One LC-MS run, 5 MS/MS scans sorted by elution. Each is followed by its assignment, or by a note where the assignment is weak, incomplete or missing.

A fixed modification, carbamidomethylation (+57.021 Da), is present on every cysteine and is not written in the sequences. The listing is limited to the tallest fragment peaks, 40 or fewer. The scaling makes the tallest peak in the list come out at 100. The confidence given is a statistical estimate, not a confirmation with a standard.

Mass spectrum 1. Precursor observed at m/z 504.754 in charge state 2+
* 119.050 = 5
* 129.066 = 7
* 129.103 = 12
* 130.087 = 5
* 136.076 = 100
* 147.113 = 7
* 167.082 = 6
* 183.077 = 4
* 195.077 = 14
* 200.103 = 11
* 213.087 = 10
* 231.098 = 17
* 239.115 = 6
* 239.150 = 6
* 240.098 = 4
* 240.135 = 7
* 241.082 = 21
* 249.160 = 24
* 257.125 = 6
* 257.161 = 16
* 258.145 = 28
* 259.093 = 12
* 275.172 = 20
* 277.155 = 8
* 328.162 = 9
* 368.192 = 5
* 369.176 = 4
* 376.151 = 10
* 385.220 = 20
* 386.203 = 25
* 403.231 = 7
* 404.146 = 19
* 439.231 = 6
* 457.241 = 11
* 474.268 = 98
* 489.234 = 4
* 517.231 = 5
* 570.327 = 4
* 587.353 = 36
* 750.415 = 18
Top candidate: EEYLAQQK
P(correct): 99%
Next best: -
Modified residues: none
Annotated peaks:
  147.113 y1
  275.172 y2
  403.231 y3
  474.268 y4
  587.353 y5
  750.415 y6
  259.093 b2
  129.103 y1-H2O
  130.087 y1-NH3
  257.161 y2-H2O
  258.145 y2-NH3
  385.220 y3-H2O
  386.203 y3-NH3
  457.241 y4-NH3
  570.327 y5-NH3
  241.082 b2-H2O
  404.146 b3-H2O
  517.231 b4-H2O
  231.098 a2
  200.103 AQ internal
  249.160 YL-CO internal
  257.125 QQ internal
  277.155 YL internal
  328.162 AQQ internal
  136.076 Y immonium

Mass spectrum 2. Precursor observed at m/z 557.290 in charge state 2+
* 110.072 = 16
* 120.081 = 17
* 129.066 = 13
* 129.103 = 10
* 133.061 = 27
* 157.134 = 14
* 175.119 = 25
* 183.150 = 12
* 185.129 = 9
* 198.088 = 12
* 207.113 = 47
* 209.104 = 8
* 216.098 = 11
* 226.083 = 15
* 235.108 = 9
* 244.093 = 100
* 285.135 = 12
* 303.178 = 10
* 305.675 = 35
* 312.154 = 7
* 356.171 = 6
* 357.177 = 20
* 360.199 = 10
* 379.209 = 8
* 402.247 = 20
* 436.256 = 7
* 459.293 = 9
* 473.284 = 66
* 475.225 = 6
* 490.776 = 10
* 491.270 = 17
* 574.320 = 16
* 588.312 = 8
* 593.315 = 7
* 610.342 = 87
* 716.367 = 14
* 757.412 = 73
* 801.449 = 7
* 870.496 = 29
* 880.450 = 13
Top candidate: N(deam)QLFHAVQR
P(correct): 65%
Next best: NQ(deam)LFHAVQR, probability 20%
Localization is not certain.
Annotated peaks for the leading candidate:
  175.119 y1
  303.178 y2
  402.247 y3
  473.284 y4
  610.342 y5
  305.675 y5++
  757.412 y6
  379.209 y6++
  870.496 y7
  244.093 b2
  357.177 b3
  593.315 y5-NH3
  491.270 y8-NH3++
  226.083 b2-H2O
  312.154 b5-H2O++
  216.098 a2
  209.104 HA internal
  285.135 FH internal
  356.171 FHA internal
  110.072 H immonium
  120.081 F immonium

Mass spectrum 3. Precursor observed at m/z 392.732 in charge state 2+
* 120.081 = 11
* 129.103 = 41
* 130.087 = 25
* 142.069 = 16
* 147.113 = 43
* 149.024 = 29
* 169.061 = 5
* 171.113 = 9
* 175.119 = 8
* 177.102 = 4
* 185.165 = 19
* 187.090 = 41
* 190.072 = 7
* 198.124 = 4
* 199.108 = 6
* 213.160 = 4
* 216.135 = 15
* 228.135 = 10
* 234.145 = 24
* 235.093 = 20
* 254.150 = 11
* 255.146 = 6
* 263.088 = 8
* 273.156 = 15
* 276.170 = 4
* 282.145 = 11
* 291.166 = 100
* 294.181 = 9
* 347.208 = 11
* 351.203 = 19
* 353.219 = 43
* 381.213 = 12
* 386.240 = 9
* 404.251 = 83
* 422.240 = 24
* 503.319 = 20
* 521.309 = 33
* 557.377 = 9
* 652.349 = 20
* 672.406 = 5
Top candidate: (pyro)-QGLVIGSK
P(correct): 99%
Next best: -
Modified residues: cyclisation to pyroglutamate on the N-terminus
Annotated peaks:
  147.113 y1
  234.145 y2
  291.166 y3
  404.251 y4
  503.319 y5
  169.061 b2
  282.145 b3
  381.213 b4
  129.103 y1-H2O
  130.087 y1-NH3
  216.135 y2-H2O
  273.156 y3-H2O
  386.240 y4-H2O
  254.150 a3
  353.219 a4
  171.113 GL internal
  185.165 LV-CO internal
  213.160 LV internal

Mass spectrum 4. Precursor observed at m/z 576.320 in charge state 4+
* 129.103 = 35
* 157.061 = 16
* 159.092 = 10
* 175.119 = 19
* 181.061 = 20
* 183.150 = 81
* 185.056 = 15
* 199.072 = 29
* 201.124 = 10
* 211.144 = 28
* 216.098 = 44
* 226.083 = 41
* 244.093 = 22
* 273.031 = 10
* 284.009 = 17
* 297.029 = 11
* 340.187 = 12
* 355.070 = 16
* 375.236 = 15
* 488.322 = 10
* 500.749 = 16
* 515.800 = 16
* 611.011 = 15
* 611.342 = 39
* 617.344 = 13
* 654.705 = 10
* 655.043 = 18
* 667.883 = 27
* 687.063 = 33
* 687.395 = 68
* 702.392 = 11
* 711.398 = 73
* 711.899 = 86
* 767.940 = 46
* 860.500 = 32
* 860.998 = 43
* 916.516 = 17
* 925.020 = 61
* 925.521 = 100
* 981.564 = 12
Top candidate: NEPIEGKLSLYRQQASIISR
P(correct): 99%
Next best: -
Modified residues: none
Annotated peaks:
  175.119 y1
  375.236 y3
  488.322 y4
  611.342 y10++
  667.883 y11++
  711.398 y12++
  767.940 y13++
  860.500 y15++
  925.020 y16++
  981.564 y17++
  654.705 y17+++
  687.063 y18+++
  244.093 b2
  702.392 y12-H2O++
  916.516 y16-NH3++
  226.083 b2-H2O
  216.098 a2
  183.150 PI-CO internal
  201.124 LS internal
  211.144 PI internal
  340.187 EPI internal
  655.043 y17+++ 13C
  687.395 y18+++ 13C
  711.899 y12++ 13C
  860.998 y15++ 13C
  925.521 y16++ 13C

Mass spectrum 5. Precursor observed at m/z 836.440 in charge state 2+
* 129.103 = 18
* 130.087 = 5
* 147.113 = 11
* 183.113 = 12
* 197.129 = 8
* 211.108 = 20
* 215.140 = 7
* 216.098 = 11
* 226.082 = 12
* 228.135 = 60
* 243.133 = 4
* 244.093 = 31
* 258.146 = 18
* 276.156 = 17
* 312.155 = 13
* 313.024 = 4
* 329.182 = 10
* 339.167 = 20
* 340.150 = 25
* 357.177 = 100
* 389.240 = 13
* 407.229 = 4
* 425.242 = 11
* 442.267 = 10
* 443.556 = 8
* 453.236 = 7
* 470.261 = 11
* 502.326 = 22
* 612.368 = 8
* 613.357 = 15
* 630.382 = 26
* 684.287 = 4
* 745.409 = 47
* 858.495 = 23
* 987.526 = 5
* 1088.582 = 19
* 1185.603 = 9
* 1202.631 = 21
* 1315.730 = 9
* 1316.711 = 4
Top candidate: INEINTEIN(deam)QLIEK
P(correct): 90%
Next best: -
Modified residues: deamidation on N9
Annotated peaks:
  147.113 y1
  276.156 y2
  389.240 y3
  502.326 y4
  630.382 y5
  745.409 y6
  858.495 y7
  1088.582 y9
  1202.631 y10
  228.135 b2
  357.177 b3
  470.261 b4
  129.103 y1-H2O
  130.087 y1-NH3
  258.146 y2-H2O
  612.368 y5-H2O
  613.357 y5-NH3
  1185.603 y10-NH3
  211.108 b2-NH3
  339.167 b3-H2O
  340.150 b3-NH3
  453.236 b4-NH3
  329.182 a3
  442.267 a4
  215.140 EI-CO internal
  216.098 NT internal
  226.082 NE-H2O internal
  243.133 EI internal
  244.093 NE internal

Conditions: The material is from Homo sapiens. Digestion: trypsin. Fragmentation | HCD.